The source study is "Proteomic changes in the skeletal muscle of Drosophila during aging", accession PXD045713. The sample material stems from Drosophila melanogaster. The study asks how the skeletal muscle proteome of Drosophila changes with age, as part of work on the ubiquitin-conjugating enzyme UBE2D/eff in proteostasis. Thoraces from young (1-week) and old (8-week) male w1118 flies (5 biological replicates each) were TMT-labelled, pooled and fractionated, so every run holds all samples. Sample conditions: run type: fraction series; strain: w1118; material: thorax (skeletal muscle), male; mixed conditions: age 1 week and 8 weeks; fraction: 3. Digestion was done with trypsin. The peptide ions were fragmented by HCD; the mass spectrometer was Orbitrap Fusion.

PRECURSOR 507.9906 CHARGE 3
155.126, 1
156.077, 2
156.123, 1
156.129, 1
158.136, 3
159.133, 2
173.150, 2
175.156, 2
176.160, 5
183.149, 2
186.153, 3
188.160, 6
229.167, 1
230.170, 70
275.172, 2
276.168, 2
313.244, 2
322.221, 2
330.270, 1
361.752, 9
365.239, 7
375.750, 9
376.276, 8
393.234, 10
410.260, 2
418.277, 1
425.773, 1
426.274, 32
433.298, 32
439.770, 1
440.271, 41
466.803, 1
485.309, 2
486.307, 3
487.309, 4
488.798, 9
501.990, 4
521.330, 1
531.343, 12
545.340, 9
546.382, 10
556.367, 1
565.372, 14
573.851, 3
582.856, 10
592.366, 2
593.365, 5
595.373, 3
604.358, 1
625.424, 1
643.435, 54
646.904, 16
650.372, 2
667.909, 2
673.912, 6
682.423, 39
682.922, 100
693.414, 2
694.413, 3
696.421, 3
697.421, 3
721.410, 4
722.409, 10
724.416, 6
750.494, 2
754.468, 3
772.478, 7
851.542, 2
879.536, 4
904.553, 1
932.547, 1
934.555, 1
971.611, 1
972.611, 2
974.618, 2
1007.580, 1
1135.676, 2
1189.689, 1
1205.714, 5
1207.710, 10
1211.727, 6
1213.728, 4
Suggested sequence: [TMT6plex]-YK[TMT6plex]EPLGK[TMT6plex]
Probability: 0.99
Molecular formula: C63[13C]12H123N12[15N]3O17
Precursor mass error: -2.3 ppm
Cleavages seen: 6 of 6
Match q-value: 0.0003
Protein match: aldehyde dehydrogenase (NAD(+)) (Aldh7A1, Q8SXQ1)
Position in protein: 122-128
Protein's organism: Drosophila melanogaster
Observed mass: 1520.950 Da
Order taken from the database: none
Fragment ions: {"cleaved tag": 230.170, "y4": 643.435, "b3^2": 440.271, "y2": 433.298, "y6^2": 565.372, "b1": 393.234, "y3": 546.382, "b2^2": 375.750, "b5^2": 545.340, "b4^2": 488.798, "y1": 376.276, "y5": 772.478, "a1": 365.239, "precursor-H2O^3": 501.990, "b3": 879.536, "b6^2": 573.851, "y5-H2O": 754.468, "b2": 750.494, "y4^2": 322.221, "a3": 851.542, "y6-H2O^2": 556.367, "y4-H2O": 625.424}